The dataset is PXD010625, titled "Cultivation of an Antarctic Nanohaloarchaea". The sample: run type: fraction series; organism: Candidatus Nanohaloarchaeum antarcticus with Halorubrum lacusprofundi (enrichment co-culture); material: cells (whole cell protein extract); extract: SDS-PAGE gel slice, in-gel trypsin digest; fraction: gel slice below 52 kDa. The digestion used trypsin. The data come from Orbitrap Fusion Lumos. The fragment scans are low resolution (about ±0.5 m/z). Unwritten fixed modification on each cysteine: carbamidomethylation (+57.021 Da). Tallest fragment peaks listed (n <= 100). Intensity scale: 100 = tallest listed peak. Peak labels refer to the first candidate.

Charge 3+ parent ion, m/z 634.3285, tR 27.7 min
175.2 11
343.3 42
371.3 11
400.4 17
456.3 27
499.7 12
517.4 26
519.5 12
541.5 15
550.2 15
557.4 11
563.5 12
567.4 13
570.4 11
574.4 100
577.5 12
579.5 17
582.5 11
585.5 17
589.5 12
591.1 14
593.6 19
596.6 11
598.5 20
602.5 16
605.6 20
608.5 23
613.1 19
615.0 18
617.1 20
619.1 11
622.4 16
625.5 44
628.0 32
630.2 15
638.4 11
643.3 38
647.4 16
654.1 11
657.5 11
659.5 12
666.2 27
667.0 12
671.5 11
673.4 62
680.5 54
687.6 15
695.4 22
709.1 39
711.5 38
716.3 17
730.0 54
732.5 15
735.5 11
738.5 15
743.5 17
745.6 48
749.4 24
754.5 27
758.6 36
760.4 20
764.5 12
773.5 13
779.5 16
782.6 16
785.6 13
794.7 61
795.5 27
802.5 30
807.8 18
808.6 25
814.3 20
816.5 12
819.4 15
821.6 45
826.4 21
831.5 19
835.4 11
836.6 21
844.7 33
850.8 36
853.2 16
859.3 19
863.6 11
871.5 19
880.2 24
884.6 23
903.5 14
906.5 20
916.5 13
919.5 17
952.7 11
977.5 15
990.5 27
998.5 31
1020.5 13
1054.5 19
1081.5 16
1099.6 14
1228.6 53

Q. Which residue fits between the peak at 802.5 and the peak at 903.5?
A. Here the gap is 101.0, a match for threonine (T) with its residue mass of 101.0.

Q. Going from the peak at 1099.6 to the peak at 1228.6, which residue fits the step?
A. The gap equals 129.0 and corresponds to glutamate (E), which has a residue mass of 129.0.

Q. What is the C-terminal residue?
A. Arginine, R.

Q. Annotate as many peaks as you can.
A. y1 (175.2), y5 (517.4), y6-NH3 (557.4), a6 (570.4), y6 (574.4), b6 (598.5), b12++ (615.0), y7 (673.4), b7 (711.5), y15++ (745.6), y8 (802.5), b8 (826.4), y9 (903.5), b10 (998.5), b11 (1099.6), b12 (1228.6)

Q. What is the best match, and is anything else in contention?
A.
1. AIARGEIDGDTEVGGLATR (firm)

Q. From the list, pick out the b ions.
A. b6, b7, b8, b10, b11 and b12.

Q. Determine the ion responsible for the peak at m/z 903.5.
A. Assignment for m/z 903.5: y9, i.e. the last 9 residues (TEVGGLATR), charge 1+.